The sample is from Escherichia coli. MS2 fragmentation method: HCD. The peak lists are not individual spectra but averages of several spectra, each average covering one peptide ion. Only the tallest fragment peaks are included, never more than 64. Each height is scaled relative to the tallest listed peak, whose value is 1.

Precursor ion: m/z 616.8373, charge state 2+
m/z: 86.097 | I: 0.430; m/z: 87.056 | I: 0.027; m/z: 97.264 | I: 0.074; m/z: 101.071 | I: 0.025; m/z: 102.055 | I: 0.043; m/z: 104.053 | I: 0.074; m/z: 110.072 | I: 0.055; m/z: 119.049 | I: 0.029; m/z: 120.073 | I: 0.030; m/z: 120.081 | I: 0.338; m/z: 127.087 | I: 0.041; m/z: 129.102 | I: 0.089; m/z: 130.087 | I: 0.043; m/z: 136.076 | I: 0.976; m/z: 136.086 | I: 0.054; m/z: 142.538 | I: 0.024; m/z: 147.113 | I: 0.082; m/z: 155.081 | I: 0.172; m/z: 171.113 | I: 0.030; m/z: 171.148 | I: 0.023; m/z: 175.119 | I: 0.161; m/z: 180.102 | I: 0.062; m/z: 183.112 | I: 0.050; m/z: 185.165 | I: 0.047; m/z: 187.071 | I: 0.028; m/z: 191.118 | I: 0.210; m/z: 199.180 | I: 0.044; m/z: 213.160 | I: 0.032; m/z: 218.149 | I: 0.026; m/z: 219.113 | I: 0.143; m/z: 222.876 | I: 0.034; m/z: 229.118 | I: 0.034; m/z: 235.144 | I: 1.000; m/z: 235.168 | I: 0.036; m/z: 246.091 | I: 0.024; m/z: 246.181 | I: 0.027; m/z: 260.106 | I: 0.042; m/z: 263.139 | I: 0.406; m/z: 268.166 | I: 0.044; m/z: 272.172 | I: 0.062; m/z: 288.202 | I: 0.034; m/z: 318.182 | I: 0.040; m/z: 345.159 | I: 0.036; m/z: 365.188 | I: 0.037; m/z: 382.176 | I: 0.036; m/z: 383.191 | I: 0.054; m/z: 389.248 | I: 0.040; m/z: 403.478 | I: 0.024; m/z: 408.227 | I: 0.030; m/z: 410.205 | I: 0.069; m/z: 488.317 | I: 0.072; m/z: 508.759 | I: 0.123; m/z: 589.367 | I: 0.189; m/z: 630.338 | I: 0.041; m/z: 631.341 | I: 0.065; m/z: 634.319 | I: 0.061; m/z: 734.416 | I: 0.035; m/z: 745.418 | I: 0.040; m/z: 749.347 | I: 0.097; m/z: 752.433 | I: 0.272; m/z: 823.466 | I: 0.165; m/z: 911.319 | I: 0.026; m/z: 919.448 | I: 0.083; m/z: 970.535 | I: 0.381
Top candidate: YVFAYTVTIR
Estimated confidence: very high
Chemical formula: C60H89N13O15
Matched intensity: 69%
Bond coverage: 8 of 9
Protein: Protein ApaG (apaG, P62672)
Residues: 27-36
Residues whose order the peaks leave open: Y1-V2
Assignments: 175.119 = y1, 288.202 = y2, 389.248 = y3, 488.317 = y4, 589.367 = y5, 752.433 = y6, 823.466 = y7, 970.535 = y8, 263.139 = b2, 410.205 = b3, 734.416 = y6-18, 235.144 = a2, 191.118 = int FA-28, 219.113 = int FA, 318.182 = int VFA, 382.176 = int FAY, 86.097 = immonium L/I, 120.081 = immonium F, 136.076 = immonium Y